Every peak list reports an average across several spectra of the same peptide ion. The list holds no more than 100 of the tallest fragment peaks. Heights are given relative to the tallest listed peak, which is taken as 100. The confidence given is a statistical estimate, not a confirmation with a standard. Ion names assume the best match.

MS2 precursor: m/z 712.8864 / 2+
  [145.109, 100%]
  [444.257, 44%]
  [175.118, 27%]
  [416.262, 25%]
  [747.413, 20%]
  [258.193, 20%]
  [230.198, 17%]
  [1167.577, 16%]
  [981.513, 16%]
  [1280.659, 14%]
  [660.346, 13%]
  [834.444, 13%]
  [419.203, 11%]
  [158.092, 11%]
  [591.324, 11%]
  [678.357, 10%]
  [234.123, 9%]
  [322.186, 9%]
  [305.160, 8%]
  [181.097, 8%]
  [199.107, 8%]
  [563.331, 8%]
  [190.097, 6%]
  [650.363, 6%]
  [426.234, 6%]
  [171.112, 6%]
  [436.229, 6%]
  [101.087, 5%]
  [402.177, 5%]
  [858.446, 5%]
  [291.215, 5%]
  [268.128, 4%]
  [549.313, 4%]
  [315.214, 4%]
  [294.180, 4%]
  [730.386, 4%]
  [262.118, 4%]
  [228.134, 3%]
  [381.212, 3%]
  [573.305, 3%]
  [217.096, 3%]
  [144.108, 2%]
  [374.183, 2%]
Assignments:
- y1 +R, 175.118
- y2 +F, 322.186
- y3 +N, 436.229
- y4 +I, 549.313
- y5 +T, 650.363
- y6 +P, 747.413
- y7 +S, 834.444
- y8 +F, 981.513
- y10 +GE, 1167.577
- b1 +(itraq4)-L, 258.193
- b2 +G, 315.214
- b3 +E, 444.257
- b4 +F, 591.324
- b5 +S, 678.357
- y1-17, 158.092
- y2-17, 305.160
- y3-17, 419.203
- y6-17, 730.386
- b5-18, 660.346
- b7-18, 858.446
- a1, 230.198
- a3, 416.262
- a4, 563.331
- int PT-28, 171.112
- int PT-18, 181.097
- int PT, 199.107
- int IN, 228.134
- int NF-28, 234.123
- int NF, 262.118
- int PTIN, 426.234
- int PTINF, 573.305
- cleaved tag, 145.109
Best match: (itraq4)-LGEFSPTINFR (secure, 99%)
PTMs: an iTRAQ 4-plex tag on the N-terminus; Elemental formula: C63[13C]3H101N16[15N]O18; Monoisotopic mass: 1423.7581 Da; Share of listed intensity explained: 89%; Order taken from the database: none

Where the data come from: Sample organism: Arabidopsis thaliana. The technique used to fragment the peptides was HCD.